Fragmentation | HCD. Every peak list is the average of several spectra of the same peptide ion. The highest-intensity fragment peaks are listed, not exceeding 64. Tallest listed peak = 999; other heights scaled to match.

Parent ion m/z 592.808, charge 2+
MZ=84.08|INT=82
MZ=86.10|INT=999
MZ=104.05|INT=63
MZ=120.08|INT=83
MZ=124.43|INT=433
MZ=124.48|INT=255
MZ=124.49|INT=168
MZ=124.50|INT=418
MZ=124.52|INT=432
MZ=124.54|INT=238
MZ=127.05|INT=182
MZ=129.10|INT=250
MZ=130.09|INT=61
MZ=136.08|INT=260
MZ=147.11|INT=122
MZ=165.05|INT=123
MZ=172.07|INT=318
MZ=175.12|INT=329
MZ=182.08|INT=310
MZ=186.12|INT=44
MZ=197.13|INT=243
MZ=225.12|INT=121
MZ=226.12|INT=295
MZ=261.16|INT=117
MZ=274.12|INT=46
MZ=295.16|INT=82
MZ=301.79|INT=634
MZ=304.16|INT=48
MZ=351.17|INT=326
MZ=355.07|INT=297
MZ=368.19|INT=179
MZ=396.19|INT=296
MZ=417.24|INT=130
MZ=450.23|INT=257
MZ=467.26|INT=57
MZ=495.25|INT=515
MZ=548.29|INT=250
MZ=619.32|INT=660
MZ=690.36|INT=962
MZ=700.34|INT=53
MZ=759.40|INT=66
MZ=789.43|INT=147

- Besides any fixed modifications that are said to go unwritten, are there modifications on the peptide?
  Yes, modified as follows: cyclisation to pyroglutamate on Q1.

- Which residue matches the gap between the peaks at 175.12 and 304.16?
  The spacing comes out at 129.04. That corresponds to glutamate (E), residue mass 129.04.

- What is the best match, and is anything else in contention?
  Q[Gln->pyro-Glu]LGNVAAMLER
Reliability: 0.99

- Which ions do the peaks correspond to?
  imm L/I = 86.10 | imm M = 104.05 | internal GN = 172.07 | y1 = 175.12 | a2 = 197.13 | b2 = 225.12 | internal AAM = 274.12 | y2 = 304.16 | a4 = 368.19 | b4 = 396.19 | y3 = 417.24 | a5 = 467.26 | b5 = 495.25 | y4 = 548.29 | y5 = 619.32 | y6 = 690.36 | y7 = 789.43

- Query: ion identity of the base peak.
  m/z 86.10 corresponds to imm L/I, i.e. the immonium ion of leucine or isoleucine.

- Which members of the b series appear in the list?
  b2, b4 and b5.